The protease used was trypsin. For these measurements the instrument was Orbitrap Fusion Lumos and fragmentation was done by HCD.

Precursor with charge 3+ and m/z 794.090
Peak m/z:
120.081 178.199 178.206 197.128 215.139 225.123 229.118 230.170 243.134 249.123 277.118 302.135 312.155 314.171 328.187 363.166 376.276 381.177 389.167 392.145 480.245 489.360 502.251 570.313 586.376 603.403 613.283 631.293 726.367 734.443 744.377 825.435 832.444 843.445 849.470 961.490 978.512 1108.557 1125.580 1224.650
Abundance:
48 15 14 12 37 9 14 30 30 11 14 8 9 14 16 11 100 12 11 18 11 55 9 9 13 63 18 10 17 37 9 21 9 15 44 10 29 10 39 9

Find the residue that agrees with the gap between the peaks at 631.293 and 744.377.
The gap is 113.084, which matches leucine or isoleucine (L/I), residue mass 113.084.

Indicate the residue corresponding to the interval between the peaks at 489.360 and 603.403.
Gap 114.043: asparagine (N), residue mass 114.043.

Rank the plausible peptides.
ELSSVDLVIEAVFEDMNLK(tmt)
Reliability: 0.99

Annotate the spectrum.
mz,ion
120.081,imm. F
215.139,a2
225.123,b2-H2O
229.118,int. DL
230.170,intact tag
243.134,b2
249.123,int. FE-CO
277.118,int. FE
302.135,int. SVD
312.155,b3-H2O
314.171,int. IEA
328.187,int. VDL
376.276,y1
389.167,int. SSVD
392.145,int. FED
489.360,y2
586.376,y3-NH3
603.403,y3
613.283,b6-H2O
631.293,b6
726.367,b7-H2O
734.443,y4
744.377,b7
825.435,b8-H2O
832.444,y5-NH3
843.445,b8
849.470,y5
961.490,y6-NH3
978.512,y6
1108.557,y7-NH3
1125.580,y7
1224.650,y8

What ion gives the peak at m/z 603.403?
The peak at m/z 603.403 comes from y3, that is, the last 3 residues (NLK), charge 1+.

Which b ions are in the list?
b2, b6, b7 and b8.

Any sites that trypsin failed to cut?
No missed sites.